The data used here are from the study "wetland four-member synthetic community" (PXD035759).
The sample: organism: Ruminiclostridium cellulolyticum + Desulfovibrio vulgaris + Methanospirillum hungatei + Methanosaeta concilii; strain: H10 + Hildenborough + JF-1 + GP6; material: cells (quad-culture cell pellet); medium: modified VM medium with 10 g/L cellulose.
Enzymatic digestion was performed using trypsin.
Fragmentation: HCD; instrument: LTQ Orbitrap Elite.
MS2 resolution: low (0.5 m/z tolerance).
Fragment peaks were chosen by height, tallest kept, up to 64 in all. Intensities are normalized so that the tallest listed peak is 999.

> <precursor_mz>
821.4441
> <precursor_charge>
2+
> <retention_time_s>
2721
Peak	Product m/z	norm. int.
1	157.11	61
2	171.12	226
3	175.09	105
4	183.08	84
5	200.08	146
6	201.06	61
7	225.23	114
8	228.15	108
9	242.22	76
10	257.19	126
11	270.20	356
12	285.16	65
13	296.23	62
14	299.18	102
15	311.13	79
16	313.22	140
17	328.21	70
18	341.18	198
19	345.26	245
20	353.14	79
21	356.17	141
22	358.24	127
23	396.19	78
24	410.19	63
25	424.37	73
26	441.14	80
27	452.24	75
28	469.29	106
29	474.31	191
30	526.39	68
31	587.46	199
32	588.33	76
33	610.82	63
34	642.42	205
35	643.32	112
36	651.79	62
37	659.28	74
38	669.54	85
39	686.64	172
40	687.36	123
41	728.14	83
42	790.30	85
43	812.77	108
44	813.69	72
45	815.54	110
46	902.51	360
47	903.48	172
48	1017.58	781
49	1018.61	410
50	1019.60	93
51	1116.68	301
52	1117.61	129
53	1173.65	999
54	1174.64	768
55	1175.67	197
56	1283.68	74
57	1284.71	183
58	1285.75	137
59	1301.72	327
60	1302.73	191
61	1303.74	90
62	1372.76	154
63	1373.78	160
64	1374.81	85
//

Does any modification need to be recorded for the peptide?
None.

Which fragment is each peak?
y1 +R (175.09) | y3 +GL (345.26) | y4 +E (474.31) | y7 +EVL (815.54) | y8 +S (902.51) | y9 +D (1017.58) | y10 +V (1116.68) | y11 +G (1173.65) | y12 +Q (1301.72) | y13 +A (1372.76) | b2 +IG (171.12) | b3 +V (270.20) | b4 +A (341.18) | b5 +Q (469.29) | b6 +G (526.39) | y1-H2O (157.11) | y3-NH3 (328.21) | y12-H2O (1283.68) | y12-NH3 (1284.71) | y12-H2O²⁺ (642.42) | b5-NH3 (452.24) | a3 (242.22) | a4 (313.22) | y5 or y11²⁺ (587.46) | precursor-H2O²⁺ (812.77) | y8 iso1 (903.48) | y9 iso1 (1018.61) | y10 iso1 (1117.61) | y11 iso1 (1174.64) | y12-NH3 iso1 (1285.75) | y12 iso1 (1302.73) | y13 iso1 (1373.78)

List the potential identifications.
IGVAQGVDSEVLEGLR (almost certain, 99%)

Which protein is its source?
Rubrerythrin (Ccel_0902, B8I8P1, Ruminiclostridium cellulolyticum), residues 48 to 63.

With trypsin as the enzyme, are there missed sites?
The peptide contains none.

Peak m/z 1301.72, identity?
mz=1301.72; ion=y12; description=the last 12 residues (QGVDSEVLEGLR), charge 1+